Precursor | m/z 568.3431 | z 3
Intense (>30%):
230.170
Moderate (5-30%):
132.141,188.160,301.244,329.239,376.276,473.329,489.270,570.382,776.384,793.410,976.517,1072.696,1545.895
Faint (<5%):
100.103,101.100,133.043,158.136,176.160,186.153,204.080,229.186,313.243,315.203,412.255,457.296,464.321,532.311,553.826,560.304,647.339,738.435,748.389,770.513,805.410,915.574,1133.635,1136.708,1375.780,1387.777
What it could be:
* [TMT6plex]-VC[Carbamidomethyl]ASEK[TMT6plex]PPK[TMT6plex] (confidence 0.99)
Formula: C67[13C]12H134N15[15N]3O20S
Calculated mass: 1702.0056 Da
Share of listed intensity explained: 70%
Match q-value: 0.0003
From protein: Ubiquitin carboxyl-terminal hydrolase 5 (USP5, P45974)
Residues: 837-845
Species: Homo sapiens
Residues the ladder does not order: none
Fragment ions:
376.276  y1 +K[TMT6plex]
473.329  y2 +P
570.382  y3 +P
464.321  y4^2 +K[TMT6plex]
329.239  b1 +[TMT6plex]-V
489.270  b2 +C[Carbamidomethyl]
560.304  b3 +A
647.339  b4 +S
776.384  b5 +E
1133.635  b6 +K[TMT6plex]
301.244  a1
532.311  a3
748.389  a5
133.043  imm C(cam)
230.170  intact tag

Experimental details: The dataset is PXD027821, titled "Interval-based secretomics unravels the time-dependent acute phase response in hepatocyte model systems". This one is from Homo sapiens. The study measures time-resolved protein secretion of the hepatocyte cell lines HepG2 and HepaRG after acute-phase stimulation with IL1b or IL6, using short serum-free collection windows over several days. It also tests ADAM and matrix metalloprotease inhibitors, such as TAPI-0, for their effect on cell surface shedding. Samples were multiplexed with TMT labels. Proteins were digested with trypsin. Run on Q Exactive.